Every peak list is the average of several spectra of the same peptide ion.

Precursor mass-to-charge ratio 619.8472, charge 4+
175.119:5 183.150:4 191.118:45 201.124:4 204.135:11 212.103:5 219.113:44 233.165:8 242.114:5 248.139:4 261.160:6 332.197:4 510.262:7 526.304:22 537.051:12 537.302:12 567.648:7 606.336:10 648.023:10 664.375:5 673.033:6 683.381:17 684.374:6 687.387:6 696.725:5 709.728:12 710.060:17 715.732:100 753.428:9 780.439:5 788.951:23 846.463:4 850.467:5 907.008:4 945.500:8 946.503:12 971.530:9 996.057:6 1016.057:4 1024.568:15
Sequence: AFLPGSLVDVRPVRDTLH[+57.0215]LEGK, more likely than not, 80%; alternatively AFLPGSLVDVRPVRDTLHLE[+57.0215]GK, less likely, 5%; alternatively none of these, less likely, 15%
Positional isomers that this scan does not fully resolve.
Ion assignments (first sequence): y2 (204.135), y6 (753.428), y13²⁺ (788.951), y13³⁺ (526.304), y14²⁺ (846.463), y17²⁺ (996.057), y17³⁺ (664.375), y18²⁺ (1024.568), y18³⁺ (683.381), y19³⁺ (715.732), y19⁴⁺ (537.051), b2 (219.113), b3 (332.197), b18²⁺ (1016.057), y13-NH3²⁺ (780.439), a2 (191.118), internal SL (201.124), internal FL-CO (233.165), internal PGS (242.114), internal FL (261.160), y19⁴⁺ 13C (537.302)

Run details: Organism of origin: Escherichia coli. How were the ions fragmented? By HCD.